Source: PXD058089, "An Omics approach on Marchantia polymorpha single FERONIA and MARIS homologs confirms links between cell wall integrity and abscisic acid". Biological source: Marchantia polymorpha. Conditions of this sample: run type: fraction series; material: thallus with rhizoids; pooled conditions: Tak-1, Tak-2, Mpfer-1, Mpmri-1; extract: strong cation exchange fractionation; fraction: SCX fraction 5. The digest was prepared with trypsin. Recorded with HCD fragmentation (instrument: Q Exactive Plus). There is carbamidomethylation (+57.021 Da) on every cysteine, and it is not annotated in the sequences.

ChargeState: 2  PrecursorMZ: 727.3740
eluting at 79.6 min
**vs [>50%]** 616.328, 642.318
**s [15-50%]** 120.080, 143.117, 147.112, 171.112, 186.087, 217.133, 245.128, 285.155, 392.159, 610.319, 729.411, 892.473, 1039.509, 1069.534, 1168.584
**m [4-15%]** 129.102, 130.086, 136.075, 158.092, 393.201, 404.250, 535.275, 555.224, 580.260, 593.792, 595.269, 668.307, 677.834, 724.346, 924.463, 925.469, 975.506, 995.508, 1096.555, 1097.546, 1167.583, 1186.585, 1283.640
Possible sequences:
  VAPFM[Oxidation]YLPDGTVK - almost certain
Mods: oxidation on M5 | Molecular formula: C68H104N14O19S | Precursor mass error: +0.8 ppm | Matched intensity: 67% | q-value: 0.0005 | Residues the ladder does not order: P8-D9, G10-V12
Assigned peaks: 120.080: Imm-F; 129.102: y1-H2O+; 130.086: y1-NH3+; 136.075: Imm-Y; 143.117: a2+; 147.112: y1+; 171.112: b2+; 217.133: int PF-CO; 245.128: int PF; 404.250: y4+; 555.224: int PFM[Oxidation]Y; 593.792: y10++; 610.319: y11-CH4SO++; 616.328: y6+; 642.318: y11++; 668.307: int PFM[Oxidation]YL; 677.834: y12++; 729.411: y7+; 892.473: y8+; 975.506: y9-CH4SO+; 1039.509: y9+; 1186.585: y10+; 1283.640: y11+